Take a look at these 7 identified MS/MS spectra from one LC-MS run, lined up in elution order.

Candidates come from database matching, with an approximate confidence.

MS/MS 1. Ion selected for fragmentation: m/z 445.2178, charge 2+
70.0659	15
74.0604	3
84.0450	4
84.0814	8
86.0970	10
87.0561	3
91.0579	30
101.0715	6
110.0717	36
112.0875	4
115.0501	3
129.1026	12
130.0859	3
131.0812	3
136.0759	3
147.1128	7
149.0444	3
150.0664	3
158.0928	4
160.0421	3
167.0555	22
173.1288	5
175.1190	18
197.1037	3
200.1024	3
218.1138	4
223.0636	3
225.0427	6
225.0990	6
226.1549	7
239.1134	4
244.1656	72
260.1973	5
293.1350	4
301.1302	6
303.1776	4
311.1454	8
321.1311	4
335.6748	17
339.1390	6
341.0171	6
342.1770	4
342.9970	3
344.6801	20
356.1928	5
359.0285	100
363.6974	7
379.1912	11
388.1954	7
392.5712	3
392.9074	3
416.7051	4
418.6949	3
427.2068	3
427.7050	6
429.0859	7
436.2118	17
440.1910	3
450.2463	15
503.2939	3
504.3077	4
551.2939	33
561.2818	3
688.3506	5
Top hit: GGSHTFQR, almost certain
Explained intensity: 36%
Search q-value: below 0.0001
Neutral mass: 888.421 Da
Peaks accounted for:
- 110.0717: Imm-H
- 551.2939: y4
- 344.6801: y5^2
- 175.1190: y1
- 436.2118: p-18^2
- 335.6748: y5-18^2
- 450.2463: y3
- 379.1912: y6-18^2
- 311.1454: a4
- 388.1954: y6^2
- 101.0715: Imm-Q
- 339.1390: b4
- 688.3506: y5
- 303.1776: y2
- 112.0875: Imm-R-17
- 416.7051: y7^2
- 321.1311: b4-18
- 158.0928: y1-17
- 84.0450: Imm-Q-17
- 440.1910: b5
- 87.0561: a2
- 115.0501: b2
- 74.0604: Imm-T

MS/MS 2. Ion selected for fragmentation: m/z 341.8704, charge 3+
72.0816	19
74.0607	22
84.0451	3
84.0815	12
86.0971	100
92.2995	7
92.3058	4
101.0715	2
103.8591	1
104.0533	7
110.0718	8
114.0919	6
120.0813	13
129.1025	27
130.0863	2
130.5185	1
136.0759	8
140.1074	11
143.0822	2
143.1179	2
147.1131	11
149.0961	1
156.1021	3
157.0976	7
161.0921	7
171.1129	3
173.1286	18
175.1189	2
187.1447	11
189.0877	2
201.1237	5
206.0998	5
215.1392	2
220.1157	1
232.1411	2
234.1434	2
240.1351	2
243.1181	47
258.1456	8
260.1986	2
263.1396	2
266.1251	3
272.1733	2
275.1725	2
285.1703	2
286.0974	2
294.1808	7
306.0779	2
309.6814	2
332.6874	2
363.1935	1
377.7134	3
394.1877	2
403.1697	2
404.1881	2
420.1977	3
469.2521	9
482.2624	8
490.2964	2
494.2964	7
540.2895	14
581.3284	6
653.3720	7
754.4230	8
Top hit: IGVTLAGHQK, almost certain
Explained intensity: 62%
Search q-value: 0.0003
Neutral mass: 1022.589 Da
Peaks accounted for:
- 86.0971: Imm-L/I
- 129.1025: y1-18
- 74.0607: y1^2
- 72.0816: Imm-V
- 173.1286: internal VT-28
- 540.2895: y5
- 84.0815: Imm-K-17
- 187.1447: internal TL-28
- 147.1131: y1
- 469.2521: y4
- 258.1456: y2-17
- 110.0718: Imm-H
- 754.4230: y7
- 157.0976: internal GV
- 653.3720: y6
- 201.1237: internal VT
- 84.0451: Imm-Q-17
- 377.7134: y7^2
- 171.1129: b2
- 266.1251: internal HQ
- 215.1392: internal TL
- 275.1725: y2
- 130.0863: y1-17
- 285.1703: y8^3
- 143.1179: a2
- 101.0715: Imm-Q

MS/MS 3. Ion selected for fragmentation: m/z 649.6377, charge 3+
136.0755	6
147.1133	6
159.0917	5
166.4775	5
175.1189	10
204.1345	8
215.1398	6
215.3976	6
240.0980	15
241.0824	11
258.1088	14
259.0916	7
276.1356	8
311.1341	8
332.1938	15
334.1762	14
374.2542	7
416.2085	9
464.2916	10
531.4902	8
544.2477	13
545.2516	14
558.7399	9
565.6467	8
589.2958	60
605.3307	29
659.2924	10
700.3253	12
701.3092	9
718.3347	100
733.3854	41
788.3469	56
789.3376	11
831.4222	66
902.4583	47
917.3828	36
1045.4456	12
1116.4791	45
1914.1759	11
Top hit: KEENSAEEQALEEQNAK, almost certain
Explained intensity: 70%
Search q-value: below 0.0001
Neutral mass: 1945.891 Da
Peaks accounted for:
- 718.3347: y6
- 831.4222: y7
- 589.2958: y5
- 788.3469: b7
- 902.4583: y8
- 1116.4791: b10
- 917.3828: b8
- 332.1938: y3
- 240.0980: internal EQ-18
- 258.1088: internal EQ
- 700.3253: y6-18
- 1045.4456: b9
- 241.0824: internal EE-18
- 659.2924: b6
- 416.2085: y7^2
- 701.3092: y6-17
- 558.7399: b10^2
- 259.0916: internal EE
- 147.1133: y1

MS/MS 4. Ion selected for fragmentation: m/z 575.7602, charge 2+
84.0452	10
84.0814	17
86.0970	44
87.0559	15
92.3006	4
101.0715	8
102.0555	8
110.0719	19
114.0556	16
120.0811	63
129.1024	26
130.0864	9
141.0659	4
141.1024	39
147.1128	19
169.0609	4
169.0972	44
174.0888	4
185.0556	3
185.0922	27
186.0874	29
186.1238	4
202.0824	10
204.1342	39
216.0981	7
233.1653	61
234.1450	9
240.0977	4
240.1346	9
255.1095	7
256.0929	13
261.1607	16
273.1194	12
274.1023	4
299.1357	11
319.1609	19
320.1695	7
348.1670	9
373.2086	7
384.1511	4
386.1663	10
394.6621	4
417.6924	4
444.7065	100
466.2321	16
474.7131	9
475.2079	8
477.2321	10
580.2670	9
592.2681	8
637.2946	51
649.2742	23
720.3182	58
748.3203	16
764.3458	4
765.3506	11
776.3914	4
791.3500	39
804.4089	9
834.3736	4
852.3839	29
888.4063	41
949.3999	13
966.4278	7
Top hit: (ac)-AANSQGNFDGK, almost certain
Explained intensity: 42%
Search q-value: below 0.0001
Neutral mass: 1149.506 Da
Peaks accounted for:
- 120.0811: Imm-F
- 637.2946: y6
- 204.1342: y2
- 852.3839: y8
- 185.0922: b2
- 129.1024: y1-18
- 319.1609: y3
- 147.1128: y1
- 84.0814: Imm-K-17
- 114.0556: b1
- 748.3203: y7-17
- 466.2321: y4
- 87.0559: Imm-N
- 949.3999: y9-17
- 273.1194: internal ANS
- 765.3506: y7
- 299.1357: b3
- 84.0452: Imm-Q-17
- 386.1663: b4
- 580.2670: y5
- 130.0864: y1-17
- 474.7131: y9-18^2
- 101.0715: Imm-Q
- 475.2079: y9-17^2
- 966.4278: y9
- 255.1095: internal ANS-18
- 834.3736: y8-18
- 186.1238: y2-18
- 417.6924: y8-18^2
Likely interfering peptide: FLPAAGDENSK (2+, m/z 574.78): y2 234.1450, b2 261.1607, y4 477.2321, y6 649.2742, y7 720.3182, y8 791.3500, y9 888.4063

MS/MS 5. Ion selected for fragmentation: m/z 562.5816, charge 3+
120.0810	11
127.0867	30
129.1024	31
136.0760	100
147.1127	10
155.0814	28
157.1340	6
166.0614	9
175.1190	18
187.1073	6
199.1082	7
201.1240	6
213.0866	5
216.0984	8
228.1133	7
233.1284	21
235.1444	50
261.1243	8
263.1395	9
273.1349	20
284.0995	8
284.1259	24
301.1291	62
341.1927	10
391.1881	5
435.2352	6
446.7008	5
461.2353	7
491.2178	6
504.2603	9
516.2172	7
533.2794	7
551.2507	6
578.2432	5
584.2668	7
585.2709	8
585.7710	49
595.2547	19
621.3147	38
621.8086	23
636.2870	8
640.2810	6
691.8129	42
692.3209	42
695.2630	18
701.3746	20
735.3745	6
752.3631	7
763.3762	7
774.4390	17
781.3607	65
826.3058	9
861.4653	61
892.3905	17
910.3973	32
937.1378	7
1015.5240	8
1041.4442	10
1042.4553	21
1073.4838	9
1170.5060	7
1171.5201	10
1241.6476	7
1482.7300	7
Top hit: GPEMTPYEGGYYHGK, almost certain
Explained intensity: 41%
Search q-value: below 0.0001
Neutral mass: 1684.723 Da
Peaks accounted for:
- 136.0760: Imm-Y
- 781.3607: y7
- 585.7710: y10^2
- 910.3973: y8
- 129.1024: y1-18
- 127.0867: a2
- 155.0814: b2
- 284.1259: b3
- 595.2547: b6-18
- 892.3905: y8-18
- 341.1927: y3
- 147.1127: y1
- 1073.4838: y9
- 504.2603: y4
- 636.2870: y11^2
- 1170.5060: y10
- 516.2172: b5
- 187.1073: y2-17
- 446.7008: y8-18^2
- 391.1881: y7^2

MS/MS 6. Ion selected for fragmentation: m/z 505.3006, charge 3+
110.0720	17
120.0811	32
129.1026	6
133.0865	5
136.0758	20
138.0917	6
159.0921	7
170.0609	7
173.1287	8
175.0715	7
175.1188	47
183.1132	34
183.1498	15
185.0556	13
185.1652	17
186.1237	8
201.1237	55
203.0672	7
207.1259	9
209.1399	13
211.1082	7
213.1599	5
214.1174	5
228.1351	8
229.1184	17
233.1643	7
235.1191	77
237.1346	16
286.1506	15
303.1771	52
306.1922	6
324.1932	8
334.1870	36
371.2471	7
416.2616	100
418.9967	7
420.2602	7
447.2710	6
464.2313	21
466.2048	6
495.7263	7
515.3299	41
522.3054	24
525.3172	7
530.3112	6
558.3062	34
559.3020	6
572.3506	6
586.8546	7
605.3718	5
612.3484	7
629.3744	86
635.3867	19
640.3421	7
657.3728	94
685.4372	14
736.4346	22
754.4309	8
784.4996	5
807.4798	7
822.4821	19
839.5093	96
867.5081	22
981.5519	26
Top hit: EVLPHVPLNVIQR, almost certain
Explained intensity: 73%
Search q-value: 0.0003
Neutral mass: 1512.880 Da
Peaks accounted for:
- 416.2616: y3
- 839.5093: y7
- 657.3728: b6-18
- 629.3744: y5
- 235.1191: internal PH
- 201.1237: a2
- 303.1771: y2
- 175.1188: y1
- 515.3299: y4
- 334.1870: internal PHV
- 558.3062: b5-18
- 981.5519: b9-18
- 867.5081: b8-18
- 822.4821: y7-17
- 110.0720: Imm-H
- 185.1652: internal VL-28
- 229.1184: b2
- 237.1346: internal HV
- 286.1506: y2-17
- 209.1399: internal HV-28
- 207.1259: internal PH-28
- 186.1237: internal NV-28
- 228.1351: internal LN
- 754.4309: b7-18
- 324.1932: b3-18
- 612.3484: y5-17
- 420.2602: y7^2
- 211.1082: b2-18
- 586.8546: y10^2
- 447.2710: internal VLPH
- 213.1599: internal VL
- 214.1174: internal NV

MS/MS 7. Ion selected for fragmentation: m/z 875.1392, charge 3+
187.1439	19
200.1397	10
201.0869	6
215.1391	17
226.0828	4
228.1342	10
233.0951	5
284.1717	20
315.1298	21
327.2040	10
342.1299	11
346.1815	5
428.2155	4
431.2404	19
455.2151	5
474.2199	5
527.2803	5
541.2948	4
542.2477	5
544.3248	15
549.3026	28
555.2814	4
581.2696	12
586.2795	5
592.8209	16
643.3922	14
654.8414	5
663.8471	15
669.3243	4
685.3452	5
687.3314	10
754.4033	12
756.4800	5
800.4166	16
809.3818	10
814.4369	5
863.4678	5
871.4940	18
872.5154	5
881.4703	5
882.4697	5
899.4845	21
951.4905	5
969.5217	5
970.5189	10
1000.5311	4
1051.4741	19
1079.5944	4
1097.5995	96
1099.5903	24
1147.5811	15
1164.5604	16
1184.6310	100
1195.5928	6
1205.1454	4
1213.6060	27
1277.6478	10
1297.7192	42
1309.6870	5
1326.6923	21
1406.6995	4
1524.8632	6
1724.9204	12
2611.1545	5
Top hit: LTGSDVNLVAENLLSPEDIVLFHK, almost certain
Explained intensity: 74%
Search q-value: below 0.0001
Neutral mass: 2622.396 Da
Peaks accounted for:
- 1184.6310: y10
- 1097.5995: y9
- 1297.7192: y11
- 549.3026: y9^2
- 1213.6060: b12
- 315.1298: internal AEN
- 899.4845: b9
- 1326.6923: b13
- 284.1717: y2
- 187.1439: a2
- 431.2404: y3
- 871.4940: a9
- 215.1391: b2
- 592.8209: y10^2
- 800.4166: b8
- 544.3248: y4
- 643.3922: y5
- 1724.9204: y15
- 342.1299: internal PED
- 687.3314: b7
- 200.1397: internal NL-28
- 327.2040: internal VNL
- 228.1342: internal NL
- 970.5189: b10
- 201.0869: internal AE
- 1195.5928: b12-18
- 756.4800: y6
- 882.4697: b9-18 isotope
- 455.2151: internal PEDI
- 474.2199: b5
- 881.4703: b9-18
- 1079.5944: y9-18
- 428.2155: internal AENL
- 669.3243: b7-18
- 1205.1454: y22^2
- 555.2814: b6-18

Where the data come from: The material is from Mus musculus. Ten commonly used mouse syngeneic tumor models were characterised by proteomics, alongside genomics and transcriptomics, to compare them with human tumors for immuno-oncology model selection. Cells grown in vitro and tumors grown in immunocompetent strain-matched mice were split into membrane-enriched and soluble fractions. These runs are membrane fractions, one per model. Sample details: strain: EMT6; tumor type: breast cancer; extract: membrane-enriched fraction. The proteins underwent trypsin digestion. These are HCD spectra acquired on Q Exactive.